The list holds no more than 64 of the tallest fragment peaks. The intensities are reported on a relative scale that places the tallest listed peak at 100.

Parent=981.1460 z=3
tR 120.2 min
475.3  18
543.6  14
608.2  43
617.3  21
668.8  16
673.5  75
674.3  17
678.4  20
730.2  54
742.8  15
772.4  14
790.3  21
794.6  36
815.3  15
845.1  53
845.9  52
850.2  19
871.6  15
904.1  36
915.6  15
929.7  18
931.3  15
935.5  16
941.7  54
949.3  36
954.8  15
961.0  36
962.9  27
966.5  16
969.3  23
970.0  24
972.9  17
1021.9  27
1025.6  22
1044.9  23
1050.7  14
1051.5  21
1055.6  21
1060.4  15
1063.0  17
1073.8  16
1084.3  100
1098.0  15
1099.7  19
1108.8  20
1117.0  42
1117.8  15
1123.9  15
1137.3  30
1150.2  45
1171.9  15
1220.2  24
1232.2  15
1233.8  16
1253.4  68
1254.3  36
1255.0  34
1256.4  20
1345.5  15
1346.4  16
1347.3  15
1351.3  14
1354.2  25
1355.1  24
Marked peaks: y(11)+ 1253.4, y(13)++ +ET 742.8, b(10)+ 1345.5, b(12)++ +LE 794.6, b(13)++ +T 845.1, y(8)-H2O+ 966.5, y(11)+ isotope 1254.3, b(10)+ isotope 1346.4
Proposed sequence: [+229.1629]-FQPGETLTEILETPATNEQEAEHQ
Probability: 80%
Observed mass: 2940.416 Da

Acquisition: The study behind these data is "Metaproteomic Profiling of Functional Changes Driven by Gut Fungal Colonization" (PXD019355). The sample was sourced from Mus musculus. Peptides were generated by digestion with trypsin. Which instrument and fragmentation? Orbitrap Fusion Lumos and CID. The fragment scans are low resolution (about ±0.5 m/z).